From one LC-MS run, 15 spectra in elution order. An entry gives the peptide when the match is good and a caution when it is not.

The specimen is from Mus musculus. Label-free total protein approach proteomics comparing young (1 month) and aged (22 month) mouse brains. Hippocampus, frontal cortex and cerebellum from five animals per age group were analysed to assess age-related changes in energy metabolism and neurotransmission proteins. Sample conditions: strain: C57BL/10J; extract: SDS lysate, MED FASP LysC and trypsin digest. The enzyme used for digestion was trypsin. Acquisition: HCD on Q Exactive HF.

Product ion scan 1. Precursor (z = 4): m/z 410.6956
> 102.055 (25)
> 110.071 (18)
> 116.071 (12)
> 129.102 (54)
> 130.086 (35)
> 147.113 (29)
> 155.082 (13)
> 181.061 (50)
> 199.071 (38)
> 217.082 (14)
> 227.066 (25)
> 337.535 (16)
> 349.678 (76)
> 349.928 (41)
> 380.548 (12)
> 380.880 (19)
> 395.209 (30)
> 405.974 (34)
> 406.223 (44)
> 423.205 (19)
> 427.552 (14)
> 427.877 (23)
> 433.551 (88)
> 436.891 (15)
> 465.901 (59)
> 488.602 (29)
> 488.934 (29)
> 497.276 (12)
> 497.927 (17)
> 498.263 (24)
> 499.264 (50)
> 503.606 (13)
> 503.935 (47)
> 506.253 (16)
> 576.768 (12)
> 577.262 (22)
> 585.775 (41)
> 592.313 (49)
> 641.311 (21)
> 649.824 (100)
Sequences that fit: unidentified

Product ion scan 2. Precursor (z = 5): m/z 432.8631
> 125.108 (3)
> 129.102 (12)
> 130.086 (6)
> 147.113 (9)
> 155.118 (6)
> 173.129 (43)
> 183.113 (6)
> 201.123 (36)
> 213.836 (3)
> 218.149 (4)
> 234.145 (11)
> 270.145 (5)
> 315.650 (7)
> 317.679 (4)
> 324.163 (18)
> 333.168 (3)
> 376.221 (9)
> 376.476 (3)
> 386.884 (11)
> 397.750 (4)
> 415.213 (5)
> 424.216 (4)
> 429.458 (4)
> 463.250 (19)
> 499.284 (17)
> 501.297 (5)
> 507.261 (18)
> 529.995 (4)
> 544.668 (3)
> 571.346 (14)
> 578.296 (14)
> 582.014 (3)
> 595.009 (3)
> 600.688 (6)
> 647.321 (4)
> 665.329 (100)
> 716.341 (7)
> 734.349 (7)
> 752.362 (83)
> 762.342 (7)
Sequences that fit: no reliable match

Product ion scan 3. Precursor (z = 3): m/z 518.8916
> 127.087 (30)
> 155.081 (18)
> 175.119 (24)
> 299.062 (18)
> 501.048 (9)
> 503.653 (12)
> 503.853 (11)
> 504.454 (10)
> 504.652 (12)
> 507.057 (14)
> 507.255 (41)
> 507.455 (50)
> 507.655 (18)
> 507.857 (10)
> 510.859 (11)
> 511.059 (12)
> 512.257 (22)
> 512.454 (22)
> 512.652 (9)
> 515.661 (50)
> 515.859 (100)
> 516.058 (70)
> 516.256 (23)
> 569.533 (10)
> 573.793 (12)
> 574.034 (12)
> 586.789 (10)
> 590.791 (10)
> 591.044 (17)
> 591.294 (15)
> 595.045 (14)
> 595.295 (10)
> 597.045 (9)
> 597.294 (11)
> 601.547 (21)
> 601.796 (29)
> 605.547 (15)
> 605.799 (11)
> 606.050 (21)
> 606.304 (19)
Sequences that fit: unassigned

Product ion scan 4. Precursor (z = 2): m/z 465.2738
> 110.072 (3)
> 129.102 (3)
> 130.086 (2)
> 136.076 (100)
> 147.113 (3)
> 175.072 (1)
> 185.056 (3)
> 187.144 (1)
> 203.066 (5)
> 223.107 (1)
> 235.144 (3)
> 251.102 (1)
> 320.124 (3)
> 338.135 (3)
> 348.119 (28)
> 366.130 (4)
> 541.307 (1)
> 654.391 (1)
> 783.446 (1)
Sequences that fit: unassigned

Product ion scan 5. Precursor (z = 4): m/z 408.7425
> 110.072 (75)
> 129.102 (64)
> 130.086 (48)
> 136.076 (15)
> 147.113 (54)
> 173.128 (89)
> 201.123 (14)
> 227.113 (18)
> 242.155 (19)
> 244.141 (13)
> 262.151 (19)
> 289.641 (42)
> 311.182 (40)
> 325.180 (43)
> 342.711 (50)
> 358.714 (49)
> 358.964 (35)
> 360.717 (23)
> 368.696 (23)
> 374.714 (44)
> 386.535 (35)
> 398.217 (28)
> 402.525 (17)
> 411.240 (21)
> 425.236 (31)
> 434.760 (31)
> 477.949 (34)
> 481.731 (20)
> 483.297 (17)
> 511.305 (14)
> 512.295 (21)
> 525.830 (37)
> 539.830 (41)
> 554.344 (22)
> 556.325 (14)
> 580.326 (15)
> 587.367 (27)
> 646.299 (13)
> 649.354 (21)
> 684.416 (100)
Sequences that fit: not identified

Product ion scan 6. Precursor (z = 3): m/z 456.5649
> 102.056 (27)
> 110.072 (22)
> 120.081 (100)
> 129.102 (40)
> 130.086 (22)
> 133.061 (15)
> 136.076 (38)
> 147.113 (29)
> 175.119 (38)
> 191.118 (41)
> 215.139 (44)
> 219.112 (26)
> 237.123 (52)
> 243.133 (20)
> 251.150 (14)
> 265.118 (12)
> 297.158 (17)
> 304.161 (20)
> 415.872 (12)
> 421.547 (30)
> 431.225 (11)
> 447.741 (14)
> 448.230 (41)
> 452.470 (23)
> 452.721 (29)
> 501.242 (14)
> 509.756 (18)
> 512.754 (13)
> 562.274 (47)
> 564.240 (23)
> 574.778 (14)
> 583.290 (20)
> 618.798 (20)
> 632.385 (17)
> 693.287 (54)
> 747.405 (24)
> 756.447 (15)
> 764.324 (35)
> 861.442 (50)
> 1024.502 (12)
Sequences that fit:
* LETYNDESRIK	98%
Intensity explained: 33%
Bond coverage: 6 of 10
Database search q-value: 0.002
Order taken from the database: L1-E2, E7-I10
Ion assignments:
102.056: immonium E
129.102: y1-H2O
130.086: y1-NH3
136.076: immonium Y
147.113: y1
215.139: a2
243.133: b2
431.225: y7++
512.754: y8++
618.798: y10-H2O++
632.385: y5
747.405: y6
861.442: y7
1024.502: y8

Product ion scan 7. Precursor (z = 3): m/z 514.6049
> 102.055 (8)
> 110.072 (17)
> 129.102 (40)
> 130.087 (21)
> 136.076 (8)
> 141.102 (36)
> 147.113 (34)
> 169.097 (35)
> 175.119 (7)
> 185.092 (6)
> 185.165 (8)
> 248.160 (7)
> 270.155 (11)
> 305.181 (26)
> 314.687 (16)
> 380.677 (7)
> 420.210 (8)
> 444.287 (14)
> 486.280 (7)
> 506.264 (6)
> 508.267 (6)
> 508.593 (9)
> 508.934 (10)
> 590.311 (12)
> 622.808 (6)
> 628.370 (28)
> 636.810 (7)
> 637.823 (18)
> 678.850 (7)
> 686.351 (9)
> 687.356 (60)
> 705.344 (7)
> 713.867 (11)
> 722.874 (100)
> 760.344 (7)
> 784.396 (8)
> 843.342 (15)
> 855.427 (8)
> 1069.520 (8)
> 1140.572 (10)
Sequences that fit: no peptide assigned

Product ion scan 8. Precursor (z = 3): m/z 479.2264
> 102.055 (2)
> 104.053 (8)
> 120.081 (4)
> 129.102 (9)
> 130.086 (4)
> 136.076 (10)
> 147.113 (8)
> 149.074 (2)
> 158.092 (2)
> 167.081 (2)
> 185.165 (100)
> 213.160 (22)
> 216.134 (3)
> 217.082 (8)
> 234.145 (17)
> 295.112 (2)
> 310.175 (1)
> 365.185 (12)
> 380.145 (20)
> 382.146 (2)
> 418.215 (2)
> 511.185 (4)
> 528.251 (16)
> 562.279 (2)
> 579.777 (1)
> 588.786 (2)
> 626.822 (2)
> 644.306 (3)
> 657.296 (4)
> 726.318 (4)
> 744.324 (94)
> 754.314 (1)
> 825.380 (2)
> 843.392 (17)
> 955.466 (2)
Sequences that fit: no peptide assigned
Seems to contain ions of: LVSEYMSK [z=2] - y1 147.113, b2 213.160, y2 234.145, y3 365.185, y4 528.251, y5 657.296, y6 744.324, y7 843.392

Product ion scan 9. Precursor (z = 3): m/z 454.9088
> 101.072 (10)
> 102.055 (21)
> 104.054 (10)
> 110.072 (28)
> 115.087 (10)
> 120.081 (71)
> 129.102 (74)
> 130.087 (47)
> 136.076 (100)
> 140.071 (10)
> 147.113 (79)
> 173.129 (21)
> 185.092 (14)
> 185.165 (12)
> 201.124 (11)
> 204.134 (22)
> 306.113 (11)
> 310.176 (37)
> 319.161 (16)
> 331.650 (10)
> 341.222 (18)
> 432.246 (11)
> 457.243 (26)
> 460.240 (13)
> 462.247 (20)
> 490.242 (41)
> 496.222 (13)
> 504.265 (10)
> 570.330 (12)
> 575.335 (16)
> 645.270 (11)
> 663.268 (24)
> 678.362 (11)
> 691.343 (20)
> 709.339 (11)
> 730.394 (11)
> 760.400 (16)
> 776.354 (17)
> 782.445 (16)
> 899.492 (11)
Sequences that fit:
* QTPHSEIIFYK	90%
Intensity explained: 60%
Bond coverage: 5 of 10
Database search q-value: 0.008
Order taken from the database: Q1-H4, S5-I7
Ion assignments:
101.072: a1
102.055: immonium E
110.072: immonium H
120.081: immonium F
129.102: y1-H2O
130.087: y1-NH3
136.076: immonium Y
147.113: y1
310.176: y2
331.650: b6-H2O++
457.243: y3
570.330: y4
663.268: b6-NH3
776.354: b7-NH3
899.492: y7

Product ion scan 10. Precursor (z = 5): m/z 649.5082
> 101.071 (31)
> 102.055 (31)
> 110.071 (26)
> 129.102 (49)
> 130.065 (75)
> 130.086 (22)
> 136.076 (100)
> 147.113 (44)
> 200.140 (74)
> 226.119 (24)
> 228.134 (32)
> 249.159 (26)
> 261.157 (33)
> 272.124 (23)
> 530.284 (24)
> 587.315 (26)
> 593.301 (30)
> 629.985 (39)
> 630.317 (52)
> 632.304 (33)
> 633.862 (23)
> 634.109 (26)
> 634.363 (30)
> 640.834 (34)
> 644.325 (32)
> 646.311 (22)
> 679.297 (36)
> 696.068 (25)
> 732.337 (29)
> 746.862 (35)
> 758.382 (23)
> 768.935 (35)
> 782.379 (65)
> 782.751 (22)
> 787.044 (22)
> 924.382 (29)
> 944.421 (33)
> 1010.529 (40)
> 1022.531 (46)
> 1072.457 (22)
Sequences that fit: no peptide assigned

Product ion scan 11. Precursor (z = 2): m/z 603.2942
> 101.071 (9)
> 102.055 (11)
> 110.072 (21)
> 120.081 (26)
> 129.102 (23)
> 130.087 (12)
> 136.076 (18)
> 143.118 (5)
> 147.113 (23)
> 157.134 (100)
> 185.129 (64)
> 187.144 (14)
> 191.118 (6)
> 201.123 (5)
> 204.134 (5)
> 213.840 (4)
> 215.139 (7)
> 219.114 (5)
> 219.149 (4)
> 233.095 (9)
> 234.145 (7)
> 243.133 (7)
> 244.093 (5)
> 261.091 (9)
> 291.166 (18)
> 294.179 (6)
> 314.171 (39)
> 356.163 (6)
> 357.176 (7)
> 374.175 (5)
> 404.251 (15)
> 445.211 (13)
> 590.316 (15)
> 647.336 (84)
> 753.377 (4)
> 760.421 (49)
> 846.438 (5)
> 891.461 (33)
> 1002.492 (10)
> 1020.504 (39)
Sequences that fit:
* GQEGFPGESGLK	90%
Intensity explained: 29%
Bond coverage: 5 of 11
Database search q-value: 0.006
Order taken from the database: G1-Q2, G4-P6, G7-E8, S9-L11
Ion assignments:
101.071: immonium Q
102.055: immonium E
120.081: immonium F
129.102: y1-H2O
130.087: y1-NH3
147.113: y1
404.251: y4
590.316: y6
891.461: y9
1002.492: y10-H2O
1020.504: y10
Probable co-eluting peptide: AIEMLGGELGSK [z=2] - b2 185.129, y2 234.145, y3 291.166, b3 314.171, b4 445.211, y7 647.336, y8 760.421

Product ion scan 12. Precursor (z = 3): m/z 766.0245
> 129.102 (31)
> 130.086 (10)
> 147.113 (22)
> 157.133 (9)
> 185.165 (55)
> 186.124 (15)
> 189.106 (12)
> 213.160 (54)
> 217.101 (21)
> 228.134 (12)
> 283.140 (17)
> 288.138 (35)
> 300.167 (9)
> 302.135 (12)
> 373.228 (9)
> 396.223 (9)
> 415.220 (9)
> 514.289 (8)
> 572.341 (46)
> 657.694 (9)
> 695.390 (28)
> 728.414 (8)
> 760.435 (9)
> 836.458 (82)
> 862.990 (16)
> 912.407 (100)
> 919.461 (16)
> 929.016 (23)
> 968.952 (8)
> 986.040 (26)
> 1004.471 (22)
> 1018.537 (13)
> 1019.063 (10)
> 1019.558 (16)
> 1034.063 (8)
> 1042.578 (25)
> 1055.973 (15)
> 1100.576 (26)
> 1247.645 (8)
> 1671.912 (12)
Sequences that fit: not identified
Seems to contain ions of: SDVIVVGGGISGMAAAK [z=2] - y1 147.113, b3 302.135, b4 415.220, b5 514.289, y11 919.461, y12 1018.537

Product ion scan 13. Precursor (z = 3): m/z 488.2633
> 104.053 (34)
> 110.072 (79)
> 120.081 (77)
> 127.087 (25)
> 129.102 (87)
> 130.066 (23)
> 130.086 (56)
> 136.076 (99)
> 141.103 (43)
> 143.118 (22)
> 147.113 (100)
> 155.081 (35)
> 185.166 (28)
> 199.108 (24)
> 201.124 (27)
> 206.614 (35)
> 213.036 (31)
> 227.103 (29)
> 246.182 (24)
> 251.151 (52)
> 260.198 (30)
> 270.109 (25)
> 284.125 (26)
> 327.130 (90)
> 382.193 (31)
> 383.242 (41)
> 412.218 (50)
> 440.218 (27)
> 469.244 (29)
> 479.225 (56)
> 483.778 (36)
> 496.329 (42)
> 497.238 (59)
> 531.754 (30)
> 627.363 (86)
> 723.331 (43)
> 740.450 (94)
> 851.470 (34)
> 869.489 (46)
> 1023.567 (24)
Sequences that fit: unidentified

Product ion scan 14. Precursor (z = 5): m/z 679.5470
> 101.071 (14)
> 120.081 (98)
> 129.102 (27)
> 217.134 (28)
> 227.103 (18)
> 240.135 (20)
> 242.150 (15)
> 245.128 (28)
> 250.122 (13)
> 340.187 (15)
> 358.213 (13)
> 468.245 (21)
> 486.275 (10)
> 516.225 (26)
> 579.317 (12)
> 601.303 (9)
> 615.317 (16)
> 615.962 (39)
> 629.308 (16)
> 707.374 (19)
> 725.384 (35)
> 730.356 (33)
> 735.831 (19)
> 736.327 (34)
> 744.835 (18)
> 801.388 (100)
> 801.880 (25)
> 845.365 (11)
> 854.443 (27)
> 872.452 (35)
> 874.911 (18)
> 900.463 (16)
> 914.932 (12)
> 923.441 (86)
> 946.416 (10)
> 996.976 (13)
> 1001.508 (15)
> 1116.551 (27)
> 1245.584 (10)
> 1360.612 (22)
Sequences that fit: none found

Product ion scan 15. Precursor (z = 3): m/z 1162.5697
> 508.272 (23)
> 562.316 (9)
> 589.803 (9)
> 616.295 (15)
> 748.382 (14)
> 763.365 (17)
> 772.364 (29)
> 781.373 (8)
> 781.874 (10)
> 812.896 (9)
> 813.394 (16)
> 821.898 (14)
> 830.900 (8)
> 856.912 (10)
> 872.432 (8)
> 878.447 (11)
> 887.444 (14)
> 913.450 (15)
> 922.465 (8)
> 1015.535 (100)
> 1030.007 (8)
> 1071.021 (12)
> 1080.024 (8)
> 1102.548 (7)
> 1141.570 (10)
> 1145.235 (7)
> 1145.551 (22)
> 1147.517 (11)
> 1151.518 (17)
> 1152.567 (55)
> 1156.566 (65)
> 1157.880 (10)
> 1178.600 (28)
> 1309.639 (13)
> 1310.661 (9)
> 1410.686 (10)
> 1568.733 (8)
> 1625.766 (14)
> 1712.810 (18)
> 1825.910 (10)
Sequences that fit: unidentified